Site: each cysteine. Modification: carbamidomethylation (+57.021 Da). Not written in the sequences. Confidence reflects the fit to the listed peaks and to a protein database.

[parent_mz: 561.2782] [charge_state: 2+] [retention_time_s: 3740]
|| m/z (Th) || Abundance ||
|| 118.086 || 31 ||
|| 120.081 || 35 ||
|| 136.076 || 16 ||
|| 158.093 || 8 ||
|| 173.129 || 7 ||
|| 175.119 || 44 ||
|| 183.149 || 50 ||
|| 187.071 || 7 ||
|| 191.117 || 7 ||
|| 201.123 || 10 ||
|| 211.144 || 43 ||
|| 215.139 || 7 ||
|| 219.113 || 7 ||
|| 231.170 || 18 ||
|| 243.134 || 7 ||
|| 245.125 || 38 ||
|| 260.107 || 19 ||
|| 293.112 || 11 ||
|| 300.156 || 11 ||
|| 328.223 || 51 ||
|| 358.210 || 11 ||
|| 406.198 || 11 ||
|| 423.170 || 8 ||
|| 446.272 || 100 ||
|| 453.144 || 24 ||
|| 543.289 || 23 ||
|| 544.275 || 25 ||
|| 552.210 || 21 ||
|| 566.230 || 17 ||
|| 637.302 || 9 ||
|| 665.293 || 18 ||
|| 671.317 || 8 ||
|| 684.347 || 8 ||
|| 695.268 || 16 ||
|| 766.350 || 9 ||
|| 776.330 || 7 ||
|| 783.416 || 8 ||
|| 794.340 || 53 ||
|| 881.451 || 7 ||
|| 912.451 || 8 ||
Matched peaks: [(118.086, "y1"), (231.170, "y2"), (328.223, "y3"), (260.107, "b2"), (423.170, "b3"), (552.210, "b4"), (665.293, "b5"), (794.340, "b6"), (776.330, "b6-H2O"), (637.302, "a5"), (406.198, "internal YEL"), (453.144, "internal CYE"), (566.230, "internal CYEL"), (136.076, "immonium Y")]
Interpretation: VCYELEPLV
Probability correct: 0.99
Modified residues: only the fixed ones | Calculated mass: 1120.5474 Da | Explained intensity: 37% | Cleavages seen: 7 of 8 | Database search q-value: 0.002 | Neutral mass: 1120.542 Da | Termini: one end was not made by the enzyme | Residues whose order the peaks leave open: V1-C2

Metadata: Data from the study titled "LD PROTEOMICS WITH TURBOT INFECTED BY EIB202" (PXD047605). Sampled organism(s): Scophthalmus maximus. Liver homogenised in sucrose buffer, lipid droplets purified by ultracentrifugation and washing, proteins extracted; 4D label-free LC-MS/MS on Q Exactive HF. Recorded for this sample: material: liver lipid droplets; time: 48 hours post-injection; treatment: PBS injection (control). The proteins had been digested by trypsin. Which instrument and fragmentation? Q Exactive HF and HCD.